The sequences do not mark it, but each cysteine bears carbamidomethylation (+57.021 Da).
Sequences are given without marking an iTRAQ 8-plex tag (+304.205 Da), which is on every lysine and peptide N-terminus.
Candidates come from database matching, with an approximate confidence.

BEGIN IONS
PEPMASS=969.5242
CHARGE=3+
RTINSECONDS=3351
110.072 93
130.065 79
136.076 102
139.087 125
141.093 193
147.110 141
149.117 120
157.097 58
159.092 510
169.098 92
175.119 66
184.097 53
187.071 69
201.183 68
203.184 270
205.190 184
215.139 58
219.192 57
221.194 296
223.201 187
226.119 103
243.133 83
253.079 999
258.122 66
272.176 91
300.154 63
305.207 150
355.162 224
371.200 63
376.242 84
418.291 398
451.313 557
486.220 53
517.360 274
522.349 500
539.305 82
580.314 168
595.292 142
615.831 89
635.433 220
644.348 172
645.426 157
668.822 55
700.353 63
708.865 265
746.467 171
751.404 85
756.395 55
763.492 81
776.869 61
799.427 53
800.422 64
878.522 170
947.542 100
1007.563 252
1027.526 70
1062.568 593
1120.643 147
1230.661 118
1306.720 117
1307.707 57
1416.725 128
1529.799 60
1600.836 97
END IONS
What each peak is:
451.313  y1+
522.349  y2+
635.433  y3+
763.492  y4+
878.522  y5+
1007.563  y6+
1120.643  y7+
1306.720  y8+
418.291  b1+
517.360  b2+
645.426  b3+
746.467  b4+
947.542  b6+
1062.568  b7+
1230.661  b9+
1416.725  b11+
1529.799  b12+
1600.836  b13+
169.098  int(PA)
187.071  int(GE)
215.139  int(EL-CO)
226.119  int(PAG)
243.133  int(EL)
258.122  int(AW)
300.154  int(GEL)
159.092  immonium W
Leading candidate: LVQTSNDPAGELAWLEDQLAK
Match confidence: very strong, 99%
Competing matches: none found
Mods: only the fixed ones
Elemental formula: C115[13C]14H208N32[15N]2O41
Calculated monoisotopic mass: 2905.5647 Da
Precursor error: -4.8 ppm
Share of listed intensity explained: 50%
Protein match: Sphingomyelin phosphodiesterase (C7M84_010763, A0A423T323)
Precursor neutral mass: 2905.551 Da

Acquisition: The sample was taken from Penaeus vannamei. Experimental condition: material: hepatopancreas; treatment: white spot syndrome virus infection; time: 12 h post infection. Protease for the digest: trypsin. Acquisition was done on Q Exactive HF.